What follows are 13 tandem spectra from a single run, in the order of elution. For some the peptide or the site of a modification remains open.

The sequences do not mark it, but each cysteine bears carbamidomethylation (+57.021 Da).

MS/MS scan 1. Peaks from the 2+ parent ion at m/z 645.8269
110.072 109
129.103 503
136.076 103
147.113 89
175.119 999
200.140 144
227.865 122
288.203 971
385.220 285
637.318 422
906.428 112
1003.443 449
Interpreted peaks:
m/z 175.12: y(1) +R
m/z 288.20: y(2) +I
m/z 906.43: y(7)
m/z 385.22: b(3) +RLD
m/z 1003.44: b(8)
m/z 637.32: precursor-NH3^2+
Peptide call: RLDCTEVEIR
Conf.: 90%

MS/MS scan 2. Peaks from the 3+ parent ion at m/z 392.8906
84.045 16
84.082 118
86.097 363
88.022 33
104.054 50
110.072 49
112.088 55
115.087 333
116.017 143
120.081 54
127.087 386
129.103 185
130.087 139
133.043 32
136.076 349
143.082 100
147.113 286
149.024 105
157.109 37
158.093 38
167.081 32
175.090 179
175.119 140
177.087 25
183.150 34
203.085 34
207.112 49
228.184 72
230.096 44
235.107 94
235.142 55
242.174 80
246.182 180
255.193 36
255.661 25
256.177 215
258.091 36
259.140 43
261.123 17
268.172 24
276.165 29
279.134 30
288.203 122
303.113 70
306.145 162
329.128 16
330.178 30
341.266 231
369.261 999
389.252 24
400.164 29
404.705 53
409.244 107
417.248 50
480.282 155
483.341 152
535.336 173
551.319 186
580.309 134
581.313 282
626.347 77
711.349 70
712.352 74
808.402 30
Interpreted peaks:
m/z 147.11: y(1) +K
m/z 246.18: y(2) +V
m/z 409.24: y(3) +Y
m/z 480.28: y(4) +A
m/z 551.32: y(5) +A
m/z 276.17: y(5)^2+
m/z 711.35: y(6) +C
m/z 808.40: y(7) +P
m/z 404.71: y(7)^2+
m/z 256.18: b(2) +RV
m/z 369.26: b(3) +L
m/z 626.35: b(5) +PC
m/z 129.10: y(1)-H2O
m/z 130.09: y(1)-NH3
m/z 228.18: a(2)
m/z 341.27: a(3)
m/z 115.09: internal-AA-CO
m/z 143.08: internal-AA
m/z 207.11: internal-AY-CO
m/z 230.10: internal-PC-CO
m/z 235.11: internal-AY
m/z 258.09: internal-PC
m/z 303.11: internal-CAA
m/z 306.15: internal-AAY
m/z 329.13: internal-PCA
m/z 400.16: internal-PCAA
m/z 84.08: Imm-K-NH3
m/z 86.10: Imm-L/I
m/z 112.09: Imm-R-NH3
m/z 133.04: Imm-C(cam)
m/z 136.08: Imm-Y
Peptide call: RVLPCAAYVK
Conf.: 99%

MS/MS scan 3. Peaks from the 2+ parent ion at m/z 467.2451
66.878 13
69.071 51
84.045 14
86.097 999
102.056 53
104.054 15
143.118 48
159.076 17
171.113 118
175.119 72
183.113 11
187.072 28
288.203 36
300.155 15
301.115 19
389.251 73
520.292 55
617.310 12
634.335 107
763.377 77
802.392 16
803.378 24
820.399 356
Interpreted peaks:
m/z 175.12: y(1) +R
m/z 288.20: y(2) +L
m/z 389.25: y(3) +T
m/z 520.29: y(4) +M
m/z 634.34: y(5) +N
m/z 763.38: y(6) +E
m/z 820.40: y(7) +G
m/z 171.11: b(2) +IG
m/z 300.16: b(3) +E
m/z 617.31: y(5)-NH3
m/z 802.39: y(7)-H2O
m/z 803.38: y(7)-NH3
m/z 143.12: a(2)
m/z 159.08: internal-GE-CO
m/z 187.07: internal-GE
m/z 301.12: internal-GEN
m/z 84.05: Imm-E-H2O
m/z 86.10: Imm-L/I
m/z 102.06: Imm-E
m/z 104.05: Imm-M
Peptide call: IGENMTLR
Conf.: 99%

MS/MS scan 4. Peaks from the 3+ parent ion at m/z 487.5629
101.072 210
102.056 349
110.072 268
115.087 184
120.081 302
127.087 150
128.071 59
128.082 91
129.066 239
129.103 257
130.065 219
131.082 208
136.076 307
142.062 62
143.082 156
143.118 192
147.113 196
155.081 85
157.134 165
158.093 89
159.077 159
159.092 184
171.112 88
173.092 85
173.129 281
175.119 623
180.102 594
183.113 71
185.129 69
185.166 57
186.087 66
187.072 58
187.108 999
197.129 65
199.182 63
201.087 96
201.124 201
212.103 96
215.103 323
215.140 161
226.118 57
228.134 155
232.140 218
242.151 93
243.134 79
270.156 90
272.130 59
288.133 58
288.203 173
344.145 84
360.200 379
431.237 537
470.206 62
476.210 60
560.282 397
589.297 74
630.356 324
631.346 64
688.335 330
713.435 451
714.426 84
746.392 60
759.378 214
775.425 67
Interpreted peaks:
m/z 175.12: y(1) +R
m/z 360.20: y(3) +AN
m/z 431.24: y(4) +A
m/z 560.28: y(5) +E
m/z 688.34: y(7) +GA
m/z 759.38: y(8) +A
m/z 215.10: b(2) +DV
m/z 344.15: b(3) +E
m/z 158.09: y(1)-NH3
m/z 272.13: y(2)-NH3
m/z 187.11: a(2)
m/z 102.06: Imm-E
m/z 159.09: Imm-W
Peptide call: DVEWTAAGAEAANR
Conf.: 99%

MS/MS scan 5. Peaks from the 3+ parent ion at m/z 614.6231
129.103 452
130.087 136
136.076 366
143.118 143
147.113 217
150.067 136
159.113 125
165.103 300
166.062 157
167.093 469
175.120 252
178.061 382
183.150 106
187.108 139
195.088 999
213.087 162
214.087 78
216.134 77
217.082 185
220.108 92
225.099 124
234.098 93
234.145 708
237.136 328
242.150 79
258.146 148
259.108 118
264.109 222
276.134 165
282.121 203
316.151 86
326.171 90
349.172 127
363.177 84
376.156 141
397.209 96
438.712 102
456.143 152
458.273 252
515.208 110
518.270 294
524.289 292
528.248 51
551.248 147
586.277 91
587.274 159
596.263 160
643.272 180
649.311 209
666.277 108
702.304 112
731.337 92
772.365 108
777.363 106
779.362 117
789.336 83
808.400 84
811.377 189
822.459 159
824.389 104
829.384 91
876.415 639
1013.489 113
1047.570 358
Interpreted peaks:
m/z 147.11: y(1) +K
m/z 234.15: y(2) +S
m/z 349.17: y(3) +D
m/z 551.25: y(5) +AM
m/z 666.28: y(6) +D
m/z 779.36: y(7) +L
m/z 876.42: y(8) +P
m/z 438.71: y(8)^2+
m/z 731.34: y(13)^2+
m/z 824.39: y(15)^2+ +SV
m/z 195.09: b(2) +GH
m/z 282.12: b(3) +S
m/z 829.38: b(8)
m/z 129.10: y(1)-H2O
m/z 130.09: y(1)-NH3
m/z 216.13: y(2)-H2O
m/z 772.37: y(14)-NH3^2+
m/z 264.11: b(3)-H2O
m/z 363.18: b(4)-H2O
m/z 811.38: b(8)-H2O
m/z 167.09: a(2)
m/z 159.11: internal-SV-CO
m/z 187.11: internal-SV
m/z 225.10: internal-HS
m/z 316.15: internal-SVE
m/z 326.17: internal-PLD
m/z 397.21: internal-PLDA
m/z 528.25: internal-PLDAM
m/z 643.27: internal-PLDAMD
Peptide call: GHSVEFTAHPLDAMDSK
Conf.: 99%

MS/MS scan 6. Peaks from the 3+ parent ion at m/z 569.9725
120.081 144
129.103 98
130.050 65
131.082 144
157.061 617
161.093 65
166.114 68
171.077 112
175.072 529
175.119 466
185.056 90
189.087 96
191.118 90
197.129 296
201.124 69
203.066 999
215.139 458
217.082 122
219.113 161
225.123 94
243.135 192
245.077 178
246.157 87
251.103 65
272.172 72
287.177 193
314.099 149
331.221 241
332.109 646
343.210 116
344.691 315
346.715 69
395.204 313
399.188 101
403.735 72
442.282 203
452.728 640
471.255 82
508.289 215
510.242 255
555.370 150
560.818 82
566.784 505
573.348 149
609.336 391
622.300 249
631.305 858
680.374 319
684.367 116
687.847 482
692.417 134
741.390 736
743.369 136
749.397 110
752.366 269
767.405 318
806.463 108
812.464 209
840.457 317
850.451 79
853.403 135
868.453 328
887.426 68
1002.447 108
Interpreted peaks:
m/z 175.12: y(1) +R
m/z 395.20: y(3) +GY
m/z 508.29: y(4) +I
m/z 609.34: y(5) +T
m/z 680.37: y(6) +A
m/z 767.41: y(7) +S
m/z 868.45: y(8) +T
m/z 684.37: b(6)
m/z 741.39: b(7) +G
m/z 840.46: b(8) +V
m/z 471.26: b(9)^2+ +T
m/z 749.40: y(7)-H2O
m/z 812.46: a(8)
Peptide call: GRVEELGVTSATIGYR
Conf.: 99%

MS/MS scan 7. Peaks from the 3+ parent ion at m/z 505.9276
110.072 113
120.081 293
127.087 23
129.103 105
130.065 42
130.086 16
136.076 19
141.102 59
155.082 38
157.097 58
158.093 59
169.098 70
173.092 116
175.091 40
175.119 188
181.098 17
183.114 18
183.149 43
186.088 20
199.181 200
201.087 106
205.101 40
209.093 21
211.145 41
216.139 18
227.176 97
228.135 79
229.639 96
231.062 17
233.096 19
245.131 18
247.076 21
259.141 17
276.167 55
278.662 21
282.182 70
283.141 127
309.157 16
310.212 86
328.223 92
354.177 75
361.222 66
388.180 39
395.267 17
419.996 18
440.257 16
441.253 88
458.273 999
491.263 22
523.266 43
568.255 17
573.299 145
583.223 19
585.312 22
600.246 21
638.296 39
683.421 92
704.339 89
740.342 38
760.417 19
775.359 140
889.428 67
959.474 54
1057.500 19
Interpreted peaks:
m/z 175.12: y(1) +R
m/z 361.22: y(3) +SV
m/z 458.27: y(4) +P
m/z 229.64: y(4)^2+
m/z 573.30: y(5) +D
m/z 704.34: y(6) +M
m/z 889.43: y(8) +NA
m/z 1057.50: y(10) +PA
m/z 227.18: b(2) +IL
m/z 328.22: b(3) +T
m/z 158.09: y(1)-NH3
m/z 440.26: y(4)-H2O
m/z 310.21: b(3)-H2O
m/z 441.25: b(4)-H2O
m/z 199.18: a(2)
m/z 141.10: internal-PA-CO
m/z 169.10: internal-PA
m/z 186.09: internal-AN
m/z 205.10: internal-TM-CO
m/z 233.10: internal-TM
m/z 247.08: internal-MD
m/z 283.14: internal-PAN
m/z 354.18: internal-PANA
m/z 600.25: internal-PANAMD
Peptide call: ILTMPANAMDPSVR
Conf.: 99%

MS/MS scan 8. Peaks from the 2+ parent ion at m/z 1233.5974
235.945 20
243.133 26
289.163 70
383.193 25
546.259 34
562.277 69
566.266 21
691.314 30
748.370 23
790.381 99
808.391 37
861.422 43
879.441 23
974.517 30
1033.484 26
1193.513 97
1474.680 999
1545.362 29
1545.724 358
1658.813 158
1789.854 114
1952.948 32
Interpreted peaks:
m/z 289.16: y(3) +GGR
m/z 562.28: y(5) +CL
m/z 691.31: y(6) +E
m/z 790.38: y(7) +V
m/z 1033.48: y(10) +GGE
m/z 1193.51: y(11) +C
m/z 1474.68: y(14) +PAI
m/z 1545.72: y(15) +A
m/z 1658.81: y(16) +L
m/z 1789.85: y(17) +M
m/z 243.13: b(2) +IE
m/z 808.39: b(7)
m/z 974.52: b(9)-H2O
Peptide call: IELGTYMLAPAICGGEVECLGGR
Conf.: 99%

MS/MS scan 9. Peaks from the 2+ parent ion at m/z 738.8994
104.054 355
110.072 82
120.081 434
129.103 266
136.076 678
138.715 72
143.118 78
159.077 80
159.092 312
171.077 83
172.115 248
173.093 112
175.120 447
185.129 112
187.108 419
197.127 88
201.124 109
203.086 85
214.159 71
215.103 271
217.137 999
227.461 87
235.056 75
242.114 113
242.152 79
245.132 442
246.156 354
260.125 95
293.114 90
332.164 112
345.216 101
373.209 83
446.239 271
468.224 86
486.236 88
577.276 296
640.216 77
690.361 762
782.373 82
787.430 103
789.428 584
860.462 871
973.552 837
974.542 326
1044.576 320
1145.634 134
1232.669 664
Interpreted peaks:
m/z 175.12: y(1) +R
m/z 246.16: y(2) +A
m/z 446.24: y(4) +AE
m/z 577.28: y(5) +M
m/z 690.36: y(6) +L
m/z 789.43: y(7) +V
m/z 860.46: y(8) +A
m/z 973.55: y(9) +L
m/z 1044.58: y(10) +A
m/z 1145.63: y(11) +T
m/z 1232.67: y(12) +S
m/z 245.13: b(2) +ML
m/z 332.16: b(3) +S
m/z 787.43: b(8)
m/z 486.24: b(5)-H2O
m/z 217.14: a(2)
m/z 173.09: internal-TA
m/z 185.13: internal-AL
m/z 201.12: internal-LS
m/z 203.09: internal-MA
m/z 242.11: internal-STA-H2O
m/z 260.13: internal-STA
m/z 373.21: internal-LSTA
m/z 104.05: Imm-M
Peptide call: MLSTALAVLMAEAR
Conf.: 99%

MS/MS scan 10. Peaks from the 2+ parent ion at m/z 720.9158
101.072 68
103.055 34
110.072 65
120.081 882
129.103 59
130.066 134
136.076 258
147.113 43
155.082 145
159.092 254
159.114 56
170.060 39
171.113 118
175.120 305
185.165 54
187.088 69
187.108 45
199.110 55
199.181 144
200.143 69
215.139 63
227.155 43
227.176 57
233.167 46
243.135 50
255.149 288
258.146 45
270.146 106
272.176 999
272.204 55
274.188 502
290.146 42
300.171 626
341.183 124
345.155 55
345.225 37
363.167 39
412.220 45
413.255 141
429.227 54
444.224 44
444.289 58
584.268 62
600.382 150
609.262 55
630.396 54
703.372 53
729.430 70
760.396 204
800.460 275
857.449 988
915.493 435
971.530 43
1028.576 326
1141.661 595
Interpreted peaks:
m/z 175.12: y(1) +R
m/z 345.23: y(3) +LG
m/z 444.29: y(4) +V
m/z 600.38: y(6) +GV
m/z 729.43: y(7) +E
m/z 800.46: y(8) +A
m/z 915.49: y(9) +D
m/z 1028.58: y(10) +I
m/z 1141.66: y(11) +L
m/z 300.17: b(2) +WI
m/z 413.26: b(3) +L
m/z 272.18: a(2)
m/z 171.11: internal-LG
m/z 199.18: internal-IL-CO
m/z 227.18: internal-IL
m/z 159.09: Imm-W
Peptide call: WILIDAEGVVLGR
Conf.: 99%

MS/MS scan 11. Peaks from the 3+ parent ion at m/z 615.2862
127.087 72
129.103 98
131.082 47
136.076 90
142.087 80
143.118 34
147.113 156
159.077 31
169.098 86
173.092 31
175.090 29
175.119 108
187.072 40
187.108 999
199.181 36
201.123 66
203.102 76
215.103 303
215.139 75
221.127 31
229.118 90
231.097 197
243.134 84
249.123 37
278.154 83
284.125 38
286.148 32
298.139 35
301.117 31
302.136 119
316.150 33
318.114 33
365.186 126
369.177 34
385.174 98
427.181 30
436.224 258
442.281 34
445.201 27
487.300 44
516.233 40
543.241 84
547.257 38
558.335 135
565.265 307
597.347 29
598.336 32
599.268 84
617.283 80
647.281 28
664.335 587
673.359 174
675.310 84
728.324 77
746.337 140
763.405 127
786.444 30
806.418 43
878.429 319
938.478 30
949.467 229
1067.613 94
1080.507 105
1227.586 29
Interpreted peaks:
m/z 147.11: y(1) +K
m/z 278.15: y(2) +M
m/z 365.19: y(3) +S
m/z 436.22: y(4) +A
m/z 565.27: y(5) +E
m/z 664.34: y(6) +V
m/z 763.41: y(7) +V
m/z 878.43: y(8) +D
m/z 949.47: y(9) +A
m/z 1080.51: y(10) +M
m/z 1227.59: y(11) +F
m/z 215.10: b(2) +DV
m/z 316.15: b(3) +T
m/z 516.23: b(5) +EA
m/z 617.28: b(6) +T
m/z 129.10: y(1)-H2O
m/z 547.26: y(5)-H2O
m/z 298.14: b(3)-H2O
m/z 427.18: b(4)-H2O
m/z 599.27: b(6)-H2O
m/z 746.34: b(7)-H2O
m/z 187.11: a(2)
m/z 131.08: internal-AS-CO
m/z 159.08: internal-AS
m/z 173.09: internal-AT
m/z 187.07: internal-AD
m/z 201.12: internal-VT
m/z 203.10: internal-TE-CO
m/z 221.13: internal-TF-CO
m/z 229.12: internal-VE
m/z 231.10: internal-TE
m/z 249.12: internal-TF
m/z 284.13: internal-TEA-H2O
m/z 302.14: internal-TEA
m/z 318.11: internal-MAD
Peptide call: DVTEATFMADVVEASMK
Conf.: 99%

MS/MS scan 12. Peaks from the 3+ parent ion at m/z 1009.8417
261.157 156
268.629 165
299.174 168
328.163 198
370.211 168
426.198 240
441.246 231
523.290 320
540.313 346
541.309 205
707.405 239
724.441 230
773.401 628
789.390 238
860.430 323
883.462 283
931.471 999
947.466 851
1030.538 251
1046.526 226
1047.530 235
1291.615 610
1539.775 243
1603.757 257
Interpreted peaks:
m/z 789.39: y(7)
m/z 860.43: y(8) +A
m/z 947.47: y(9) +S
m/z 1046.53: y(10) +V
m/z 1291.62: y(12) +NM
m/z 299.17: b(3) +ALN
m/z 370.21: b(4) +A
m/z 441.25: b(5) +A
m/z 540.31: b(6) +V
m/z 724.44: b(8) +IA
m/z 883.46: y(9)-CH4SO
m/z 523.29: b(6)-NH3
m/z 707.41: b(8)-NH3
m/z 426.20: internal-NPDV
m/z 1047.53: y(10) 13C
Peptide call: ALNAAVIAGVMQATNPDVNMVSAPVM[Oxidation]AAER
Conf.: 80%
Alternative assignments: ALNAAVIAGVMQATNPDVNM[Oxidation]VSAPVMAAER, probability 10%

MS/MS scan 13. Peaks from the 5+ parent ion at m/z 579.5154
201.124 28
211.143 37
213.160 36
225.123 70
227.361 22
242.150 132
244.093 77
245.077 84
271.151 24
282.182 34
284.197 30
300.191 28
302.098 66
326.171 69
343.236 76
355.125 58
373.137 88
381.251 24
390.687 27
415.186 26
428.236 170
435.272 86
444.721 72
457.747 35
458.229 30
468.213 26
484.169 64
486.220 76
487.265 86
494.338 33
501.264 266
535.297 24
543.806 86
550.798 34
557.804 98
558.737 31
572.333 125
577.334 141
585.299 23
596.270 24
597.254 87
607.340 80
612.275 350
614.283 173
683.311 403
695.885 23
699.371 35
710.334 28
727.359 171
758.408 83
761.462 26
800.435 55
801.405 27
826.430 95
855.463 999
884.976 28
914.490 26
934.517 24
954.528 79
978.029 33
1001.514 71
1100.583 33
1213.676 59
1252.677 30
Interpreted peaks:
m/z 435.27: y(3) +FLR
m/z 572.33: y(4) +H
m/z 758.41: y(5) +W
m/z 855.46: y(6) +P
m/z 428.24: y(6)^2+
m/z 954.53: y(7) +V
m/z 1252.68: y(10) +ANI
m/z 884.98: y(14)^2+
m/z 934.52: y(15)^2+ +V
m/z 978.03: y(16)^2+ +S
m/z 242.15: b(2) +LQ
m/z 614.28: b(6)
m/z 727.36: b(7) +I
m/z 826.43: b(8) +V
m/z 225.12: b(2)-NH3
m/z 468.21: b(5)-NH3
m/z 596.27: b(6)-H2O
m/z 597.25: b(6)-NH3
m/z 710.33: b(7)-NH3
m/z 699.37: a(7)
m/z 201.12: internal-LS
m/z 213.16: internal-IV
m/z 244.09: internal-AGD
m/z 245.08: internal-DE
m/z 282.18: internal-VLS-H2O
m/z 300.19: internal-VLS
m/z 302.10: internal-GDE
m/z 373.14: internal-AGDE
m/z 415.19: internal-GDEI
Peptide call: LQAGDEIVLSVLEHHANIVPWHFLR
Conf.: 99%

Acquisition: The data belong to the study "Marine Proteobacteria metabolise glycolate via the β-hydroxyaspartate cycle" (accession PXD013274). organism=Paracoccus denitrificans PD1222. The study asks how marine Proteobacteria assimilate glyoxylate derived from glycolate, and proposes the β-hydroxyaspartate cycle. The proteome of Paracoccus denitrificans grown on glycolate was compared with growth on succinate, with four replicate cultures per carbon source. Sample conditions: strain: PD1222; material: cells; time: mid-exponential phase; extract: SDS lysate, tryptic peptides (SP3). The proteins underwent trypsin digestion. The mass spectrometer was Q Exactive.